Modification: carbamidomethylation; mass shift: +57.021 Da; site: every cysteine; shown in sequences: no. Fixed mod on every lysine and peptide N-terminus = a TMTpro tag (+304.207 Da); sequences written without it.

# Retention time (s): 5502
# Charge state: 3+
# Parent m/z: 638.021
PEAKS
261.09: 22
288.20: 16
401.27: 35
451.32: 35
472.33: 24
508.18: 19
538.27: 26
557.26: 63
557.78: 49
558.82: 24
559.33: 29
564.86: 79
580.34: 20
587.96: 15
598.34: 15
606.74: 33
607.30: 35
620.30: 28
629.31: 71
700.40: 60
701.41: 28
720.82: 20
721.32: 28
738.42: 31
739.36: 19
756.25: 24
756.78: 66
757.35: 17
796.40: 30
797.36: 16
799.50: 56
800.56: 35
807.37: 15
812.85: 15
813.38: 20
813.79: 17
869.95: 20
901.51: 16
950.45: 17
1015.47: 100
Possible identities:
#1 YGVDGPGYVDLALLR (99%)
Modified residues: only the fixed ones
Molecular formula: C82[13C]7H139N19[15N]2O25
Cleavages seen: 8 of 14
Organism: Streptomyces formicae
Measured neutral mass: 1911.041 Da
Fragment assignments: 288.20 is y2, 401.27 is y3, 472.33 is y4, 557.26 is b8^2, 607.30 is b9^2, 700.40 is y6, 701.41 is y6 13C, 720.82 is b11^2, 756.78 is b12^2, 796.40 is b5, 797.36 is b5 13C, 799.50 is y7, 800.56 is y7 13C, 813.38 is b13^2, 869.95 is b14^2, 950.45 is b7

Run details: Organism(s): Streptomyces formicae. Recorded for this sample: material: whole-cell biomass; medium: SFM agar; time: 5 days growth. Proteolytic enzyme: trypsin. The instrument was Orbitrap Eclipse, and the fragmentation method was CID. Fragment tolerance: 0.5 m/z.